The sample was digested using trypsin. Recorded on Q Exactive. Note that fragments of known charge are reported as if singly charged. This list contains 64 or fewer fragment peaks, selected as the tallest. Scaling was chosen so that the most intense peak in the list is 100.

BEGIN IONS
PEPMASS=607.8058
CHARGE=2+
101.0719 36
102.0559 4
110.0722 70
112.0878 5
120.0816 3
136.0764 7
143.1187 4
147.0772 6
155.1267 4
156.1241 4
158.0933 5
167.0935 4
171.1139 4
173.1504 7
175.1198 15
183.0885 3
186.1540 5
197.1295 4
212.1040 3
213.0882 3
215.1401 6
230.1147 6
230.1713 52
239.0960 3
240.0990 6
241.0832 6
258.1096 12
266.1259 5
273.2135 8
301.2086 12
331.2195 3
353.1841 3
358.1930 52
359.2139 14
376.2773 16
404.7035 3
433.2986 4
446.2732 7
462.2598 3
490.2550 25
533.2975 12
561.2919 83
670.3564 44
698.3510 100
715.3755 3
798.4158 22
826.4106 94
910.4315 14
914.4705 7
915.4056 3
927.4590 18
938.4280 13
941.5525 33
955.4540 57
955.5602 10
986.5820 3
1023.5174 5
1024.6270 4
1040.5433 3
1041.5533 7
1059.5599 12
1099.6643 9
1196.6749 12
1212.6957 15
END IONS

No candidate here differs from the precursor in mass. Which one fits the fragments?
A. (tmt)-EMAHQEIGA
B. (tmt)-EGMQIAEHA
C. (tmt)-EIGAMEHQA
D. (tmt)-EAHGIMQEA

(A)

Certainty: secure
Peak annotations:
  147.0772 y2
  359.2139 b1
  490.2550 b2
  561.2919 b3
  698.3510 b4
  826.4106 b5
  955.4540 b6
  404.7035 b5-H2O^2
  938.4280 b6-NH3
  331.2195 a1
  462.2598 a2
  533.2975 a3
  670.3564 a4
  798.4158 a5
  927.4590 a6
  143.1187 internal IG-CO
  171.1139 internal IG
  230.1147 internal QE-CO
  240.0990 internal QE-H2O
  258.1096 internal QE
  266.1259 internal HQ
  101.0719 immonium Q
  102.0559 immonium E
  110.0722 immonium H
  230.1713 tag ion